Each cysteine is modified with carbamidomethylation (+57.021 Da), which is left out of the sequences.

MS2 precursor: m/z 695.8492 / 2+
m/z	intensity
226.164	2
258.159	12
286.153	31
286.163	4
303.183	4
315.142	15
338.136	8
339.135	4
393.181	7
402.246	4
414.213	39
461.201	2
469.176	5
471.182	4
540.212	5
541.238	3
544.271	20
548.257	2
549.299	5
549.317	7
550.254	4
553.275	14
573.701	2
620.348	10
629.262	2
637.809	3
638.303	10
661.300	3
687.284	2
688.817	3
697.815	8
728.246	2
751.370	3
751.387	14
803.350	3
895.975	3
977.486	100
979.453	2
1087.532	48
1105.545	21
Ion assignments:
977.49  y8+
1087.53  y9-H2O+
414.21  b3+
286.15  b2+
1105.55  y9+
544.27  y9-H2O++
315.14  int. WQ
751.39  y6+
553.28  y9++
258.16  a2+
620.35  y5+
549.32  y4+
402.25  y3+
637.81  y10-NH3++
541.24  int. WQPE
Best hit: VWQPEMAFLNR
Est. probability: 99%
Could also be: none close
Modifications: none | Theoretical neutral mass: 1389.6863 Da | Precursor mass error: -1.8 ppm | Explained intensity: 77% | Bonds covered: 6 of 10 | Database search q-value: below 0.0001 | Protein: SSS sodium solute transporter superfamily (Amuc_0970, B2UQR7) | Organism: Akkermansia muciniphila | Order not shown by the fragments: V1-W2, P4-E5, L9-R11

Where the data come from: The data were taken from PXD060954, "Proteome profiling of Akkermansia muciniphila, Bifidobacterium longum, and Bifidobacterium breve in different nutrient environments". Biological source: Akkermansia muciniphila ATCC BAA-835. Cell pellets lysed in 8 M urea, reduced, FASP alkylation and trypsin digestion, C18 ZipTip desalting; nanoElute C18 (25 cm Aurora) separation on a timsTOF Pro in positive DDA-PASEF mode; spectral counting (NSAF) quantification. The digesting enzyme was trypsin. Instrument = timsTOF Pro.